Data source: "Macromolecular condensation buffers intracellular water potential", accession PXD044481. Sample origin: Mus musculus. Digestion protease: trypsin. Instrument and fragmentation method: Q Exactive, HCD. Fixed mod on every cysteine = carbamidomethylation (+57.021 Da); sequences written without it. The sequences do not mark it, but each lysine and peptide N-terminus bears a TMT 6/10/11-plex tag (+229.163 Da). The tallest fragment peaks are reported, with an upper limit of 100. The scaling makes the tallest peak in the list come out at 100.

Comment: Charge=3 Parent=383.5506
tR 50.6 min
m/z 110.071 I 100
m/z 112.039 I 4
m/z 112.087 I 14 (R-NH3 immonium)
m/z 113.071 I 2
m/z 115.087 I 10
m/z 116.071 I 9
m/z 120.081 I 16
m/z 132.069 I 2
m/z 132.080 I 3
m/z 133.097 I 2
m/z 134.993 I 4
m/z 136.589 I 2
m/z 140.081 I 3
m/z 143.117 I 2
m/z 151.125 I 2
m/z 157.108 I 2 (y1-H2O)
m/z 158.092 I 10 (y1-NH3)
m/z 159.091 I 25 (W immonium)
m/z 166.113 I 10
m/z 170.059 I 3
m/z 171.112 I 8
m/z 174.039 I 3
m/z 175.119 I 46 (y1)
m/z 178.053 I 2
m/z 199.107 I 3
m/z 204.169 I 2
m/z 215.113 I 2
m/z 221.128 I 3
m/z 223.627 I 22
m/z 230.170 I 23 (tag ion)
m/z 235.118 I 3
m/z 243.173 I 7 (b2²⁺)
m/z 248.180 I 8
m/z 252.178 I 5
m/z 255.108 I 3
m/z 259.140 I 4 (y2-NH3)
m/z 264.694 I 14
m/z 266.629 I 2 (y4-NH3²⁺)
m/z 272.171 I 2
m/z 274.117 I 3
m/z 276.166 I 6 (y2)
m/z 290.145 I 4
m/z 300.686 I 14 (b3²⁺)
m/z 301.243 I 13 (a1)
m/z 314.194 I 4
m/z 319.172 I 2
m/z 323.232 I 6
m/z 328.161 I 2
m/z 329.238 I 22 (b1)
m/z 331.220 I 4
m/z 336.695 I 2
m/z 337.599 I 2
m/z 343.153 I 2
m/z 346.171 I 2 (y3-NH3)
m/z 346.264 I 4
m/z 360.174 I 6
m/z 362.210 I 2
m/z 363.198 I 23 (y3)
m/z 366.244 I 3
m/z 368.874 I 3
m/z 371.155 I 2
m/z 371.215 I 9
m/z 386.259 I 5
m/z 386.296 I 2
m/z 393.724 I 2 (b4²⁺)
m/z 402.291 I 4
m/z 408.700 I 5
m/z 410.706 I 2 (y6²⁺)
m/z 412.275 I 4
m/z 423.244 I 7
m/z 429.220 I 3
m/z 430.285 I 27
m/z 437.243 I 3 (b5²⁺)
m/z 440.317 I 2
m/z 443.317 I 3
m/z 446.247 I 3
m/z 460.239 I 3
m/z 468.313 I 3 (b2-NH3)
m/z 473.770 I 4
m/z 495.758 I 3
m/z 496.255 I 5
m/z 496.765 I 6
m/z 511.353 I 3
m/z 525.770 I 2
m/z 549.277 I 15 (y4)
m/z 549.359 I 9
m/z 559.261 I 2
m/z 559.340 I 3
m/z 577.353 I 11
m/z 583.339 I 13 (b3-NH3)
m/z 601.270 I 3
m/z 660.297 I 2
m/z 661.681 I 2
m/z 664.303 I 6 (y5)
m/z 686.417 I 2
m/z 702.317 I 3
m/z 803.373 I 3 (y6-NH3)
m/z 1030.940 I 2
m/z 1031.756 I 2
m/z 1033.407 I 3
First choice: VRDWSTR (99%)
Molecular formula: C47[13C]4H82N15[15N]O14
Monoisotopic mass: 1147.6301 Da
Explained intensity: 37%
Protein match: Scaffold protein ILK (Ilk, O55222)
Neutral mass: 1147.630 Da
Residues whose order the peaks leave open: none